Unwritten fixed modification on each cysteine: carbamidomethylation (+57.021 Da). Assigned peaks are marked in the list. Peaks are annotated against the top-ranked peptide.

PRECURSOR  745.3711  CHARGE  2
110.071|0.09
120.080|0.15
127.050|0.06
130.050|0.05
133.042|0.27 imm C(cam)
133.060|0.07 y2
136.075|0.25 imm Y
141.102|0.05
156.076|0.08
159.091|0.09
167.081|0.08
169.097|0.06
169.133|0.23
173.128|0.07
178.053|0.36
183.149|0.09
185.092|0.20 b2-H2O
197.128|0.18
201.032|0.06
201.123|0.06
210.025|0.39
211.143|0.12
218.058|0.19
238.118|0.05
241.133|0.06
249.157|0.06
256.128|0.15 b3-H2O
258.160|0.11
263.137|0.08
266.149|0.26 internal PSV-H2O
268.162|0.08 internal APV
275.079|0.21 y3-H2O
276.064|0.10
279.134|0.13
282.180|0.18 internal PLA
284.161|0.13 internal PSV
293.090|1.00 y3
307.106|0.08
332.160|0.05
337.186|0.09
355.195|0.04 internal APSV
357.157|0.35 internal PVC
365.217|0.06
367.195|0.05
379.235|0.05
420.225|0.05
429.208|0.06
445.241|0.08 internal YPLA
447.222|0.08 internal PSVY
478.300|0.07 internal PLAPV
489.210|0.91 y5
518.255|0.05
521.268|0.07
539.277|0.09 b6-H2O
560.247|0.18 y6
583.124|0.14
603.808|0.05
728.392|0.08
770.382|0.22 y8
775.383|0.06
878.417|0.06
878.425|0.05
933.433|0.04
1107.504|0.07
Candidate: TTAPSVYPLAPVCGG
Probability: 90%
Modifications: only the fixed ones
Elemental formula: C66H104N16O21S
Mass error: -0.4 ppm
Explained intensity: 53%
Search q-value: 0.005
Cleavage: one end was not made by the enzyme

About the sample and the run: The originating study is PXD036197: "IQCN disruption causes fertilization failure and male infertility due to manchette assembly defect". The sample was prepared from Mus musculus. Recorded for this sample: strain: C57BL/6J; material: testis; time: 8 weeks of age; extract: calmodulin immunoprecipitation eluate. The proteins had been digested by trypsin. Instrument | Q Exactive HF. The peak lists were processed by MaxQuant, which moves fragments of known charge to their 1+ m/z.